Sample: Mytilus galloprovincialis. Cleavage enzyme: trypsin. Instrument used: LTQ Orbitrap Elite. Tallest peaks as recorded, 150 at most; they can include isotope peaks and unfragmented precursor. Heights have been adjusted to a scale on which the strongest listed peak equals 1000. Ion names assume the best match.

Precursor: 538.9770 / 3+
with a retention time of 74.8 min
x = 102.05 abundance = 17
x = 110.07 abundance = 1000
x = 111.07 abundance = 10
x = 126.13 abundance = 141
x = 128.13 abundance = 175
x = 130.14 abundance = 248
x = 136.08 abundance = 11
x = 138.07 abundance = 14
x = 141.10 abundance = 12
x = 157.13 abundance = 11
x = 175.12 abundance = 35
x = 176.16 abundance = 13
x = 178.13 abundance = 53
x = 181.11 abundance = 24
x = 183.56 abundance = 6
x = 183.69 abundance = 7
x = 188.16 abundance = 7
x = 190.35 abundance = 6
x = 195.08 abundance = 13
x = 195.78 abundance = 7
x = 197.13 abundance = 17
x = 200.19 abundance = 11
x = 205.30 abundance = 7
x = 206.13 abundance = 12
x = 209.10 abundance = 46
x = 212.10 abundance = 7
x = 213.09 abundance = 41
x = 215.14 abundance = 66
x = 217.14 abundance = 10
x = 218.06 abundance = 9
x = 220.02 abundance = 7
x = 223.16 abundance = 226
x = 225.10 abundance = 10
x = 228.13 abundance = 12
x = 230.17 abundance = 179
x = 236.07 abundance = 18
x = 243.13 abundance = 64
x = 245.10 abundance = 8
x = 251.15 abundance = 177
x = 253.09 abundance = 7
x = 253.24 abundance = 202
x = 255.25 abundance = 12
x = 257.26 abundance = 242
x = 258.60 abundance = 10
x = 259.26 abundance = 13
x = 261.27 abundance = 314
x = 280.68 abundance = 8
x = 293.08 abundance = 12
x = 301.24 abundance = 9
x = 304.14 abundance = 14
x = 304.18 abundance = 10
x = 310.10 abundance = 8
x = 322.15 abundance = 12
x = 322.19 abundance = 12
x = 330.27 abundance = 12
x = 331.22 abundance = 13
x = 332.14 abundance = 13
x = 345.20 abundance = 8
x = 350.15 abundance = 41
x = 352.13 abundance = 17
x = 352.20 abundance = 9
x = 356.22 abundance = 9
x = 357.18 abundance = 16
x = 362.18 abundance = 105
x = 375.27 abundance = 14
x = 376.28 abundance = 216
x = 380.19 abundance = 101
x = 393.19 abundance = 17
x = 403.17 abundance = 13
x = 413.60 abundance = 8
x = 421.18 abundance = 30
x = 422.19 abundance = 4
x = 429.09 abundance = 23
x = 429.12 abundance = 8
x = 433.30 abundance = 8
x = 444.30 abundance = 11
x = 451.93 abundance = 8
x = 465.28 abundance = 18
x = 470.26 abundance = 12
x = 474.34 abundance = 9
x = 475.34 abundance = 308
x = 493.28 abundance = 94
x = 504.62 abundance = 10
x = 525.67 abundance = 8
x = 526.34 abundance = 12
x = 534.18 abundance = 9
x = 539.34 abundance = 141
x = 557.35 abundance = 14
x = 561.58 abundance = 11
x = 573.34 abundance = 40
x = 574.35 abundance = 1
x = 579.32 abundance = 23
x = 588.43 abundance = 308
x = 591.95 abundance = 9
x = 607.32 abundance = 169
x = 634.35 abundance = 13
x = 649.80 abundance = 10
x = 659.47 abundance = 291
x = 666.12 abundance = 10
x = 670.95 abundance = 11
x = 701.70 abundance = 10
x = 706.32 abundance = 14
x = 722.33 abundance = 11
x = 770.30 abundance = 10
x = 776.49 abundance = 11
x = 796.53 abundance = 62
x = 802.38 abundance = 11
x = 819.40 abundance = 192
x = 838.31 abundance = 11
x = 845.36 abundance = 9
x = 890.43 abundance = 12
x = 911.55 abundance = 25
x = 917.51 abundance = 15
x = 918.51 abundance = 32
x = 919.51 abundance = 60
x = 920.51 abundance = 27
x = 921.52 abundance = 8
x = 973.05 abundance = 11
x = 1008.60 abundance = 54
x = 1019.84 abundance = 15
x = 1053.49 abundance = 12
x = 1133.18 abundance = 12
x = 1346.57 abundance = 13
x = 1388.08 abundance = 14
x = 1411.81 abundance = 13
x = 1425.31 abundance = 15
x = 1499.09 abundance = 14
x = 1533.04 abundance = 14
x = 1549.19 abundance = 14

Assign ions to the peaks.
ion	m/z
imm(H)	110.07
y3	588.43
y2	475.34
y4	659.47
reporter	130.14
a2	223.16
y1	376.28
b7	819.40
tag ion	230.17
b2	251.15
reporter	128.13
b5	607.32
reporter	126.13
b3-H2O	362.18
b3	380.19
b4	493.28
internal LE-CO	215.14
internal LE	243.13
y5	796.53
y7	1008.60
internal HA	209.10
internal PDH	350.15
internal PD	213.09
internal PDHA	421.18
y6	911.55
internal HA-CO	181.11
a5	579.32
a4	465.28
imm(E)	102.05
internal EIN	357.18
internal HAI	322.19
internal IN	228.13
internal LEIN	470.26
b7-NH3	802.38
internal DH-CO	225.10
a3	352.20
internal LEI	356.22
internal DH	253.09
internal NP	212.10
internal PDHA M+1	422.19

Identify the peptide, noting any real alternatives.
HLEINPDHAIVK(+229.16)
Estimated confidence: confident
Other possibilities: nothing close